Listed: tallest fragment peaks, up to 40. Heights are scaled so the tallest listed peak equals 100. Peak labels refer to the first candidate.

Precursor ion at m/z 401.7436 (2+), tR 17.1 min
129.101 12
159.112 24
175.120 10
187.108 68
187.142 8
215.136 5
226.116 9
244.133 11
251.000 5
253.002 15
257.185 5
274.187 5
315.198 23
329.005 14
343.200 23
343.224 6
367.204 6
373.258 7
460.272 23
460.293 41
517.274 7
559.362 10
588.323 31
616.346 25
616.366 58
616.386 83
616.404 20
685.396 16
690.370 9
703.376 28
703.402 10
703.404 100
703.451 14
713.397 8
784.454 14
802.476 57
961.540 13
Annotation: {"y1": 175.120, "y2": 274.187, "y3": 373.258, "y4": 460.293, "y5": 559.362, "y6": 616.386, "y7": 703.404, "b2": 187.108, "b3": 244.133, "b4": 343.200, "y7-H2O": 685.396, "b3-H2O": 226.116, "a2": 159.112}
Best match: VSGVSVVR (prob. 99%)
Calculated monoisotopic mass: 801.4709 Da
Error: +2.2 ppm
Cleavages seen: 7 of 7
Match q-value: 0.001
Precursor neutral mass: 801.473 Da

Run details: Species of origin: Opisthorchis viverrini. Experimental condition: material: 120k extracellular vesicles from adult worm excretory/secretory products; medium: RPMI 1640 with 1% glucose; extract: surface peptides (trypsin shaving). Proteolytic enzyme: trypsin. Mass spectrometer: TripleTOF 6600.